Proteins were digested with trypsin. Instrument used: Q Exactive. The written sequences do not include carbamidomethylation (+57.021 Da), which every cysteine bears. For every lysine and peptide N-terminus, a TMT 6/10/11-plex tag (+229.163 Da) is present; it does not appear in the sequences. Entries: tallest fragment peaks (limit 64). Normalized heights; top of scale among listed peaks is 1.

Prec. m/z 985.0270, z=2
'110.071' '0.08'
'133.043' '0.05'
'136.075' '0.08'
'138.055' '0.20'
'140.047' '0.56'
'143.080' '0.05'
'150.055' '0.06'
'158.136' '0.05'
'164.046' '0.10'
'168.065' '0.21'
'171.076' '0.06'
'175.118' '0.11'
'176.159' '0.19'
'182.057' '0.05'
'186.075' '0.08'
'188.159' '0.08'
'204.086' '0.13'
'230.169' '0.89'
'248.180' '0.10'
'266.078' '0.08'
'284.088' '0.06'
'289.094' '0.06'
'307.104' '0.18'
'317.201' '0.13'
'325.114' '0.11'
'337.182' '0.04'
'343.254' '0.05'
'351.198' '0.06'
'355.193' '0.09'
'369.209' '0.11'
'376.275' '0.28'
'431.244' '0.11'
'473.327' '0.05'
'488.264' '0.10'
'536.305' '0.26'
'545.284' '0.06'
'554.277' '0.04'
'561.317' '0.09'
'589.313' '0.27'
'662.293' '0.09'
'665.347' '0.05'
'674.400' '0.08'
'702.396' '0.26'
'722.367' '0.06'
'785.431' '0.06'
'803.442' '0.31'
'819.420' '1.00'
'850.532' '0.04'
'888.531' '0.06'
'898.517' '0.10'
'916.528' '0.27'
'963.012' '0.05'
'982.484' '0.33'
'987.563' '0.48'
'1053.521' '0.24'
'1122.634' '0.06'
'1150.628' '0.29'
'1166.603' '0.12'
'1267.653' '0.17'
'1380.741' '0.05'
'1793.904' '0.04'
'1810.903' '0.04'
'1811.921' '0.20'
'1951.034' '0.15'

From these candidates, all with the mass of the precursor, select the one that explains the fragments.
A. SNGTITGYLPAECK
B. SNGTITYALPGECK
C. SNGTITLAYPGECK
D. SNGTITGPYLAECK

It's C: SNGTITLAYPGECK. Ion matches (b and y): 12 for A, 15 for B, 19 for C and 12 for D.

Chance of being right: 99%
Ion assignments: y1 (376.275) | y2 (536.305) | y3 (665.347) | y4 (722.367) | y5 (819.420) | y6 (982.484) | y7 (1053.521) | y8 (1166.603) | y9 (1267.653) | y10 (1380.741) | b1 (317.201) | b2 (431.244) | b3 (488.264) | b4 (589.313) | b5 (702.396) | b6 (803.442) | b7 (916.528) | b8 (987.563) | b9 (1150.628) | b6-18 (785.431) | b7-18 (898.517) | a4 (561.317) | a5 (674.400) | a7 (888.531) | a9 (1122.634) | Imm-C(cam) (133.043) | Imm-Y (136.075) | cleaved tag (230.169)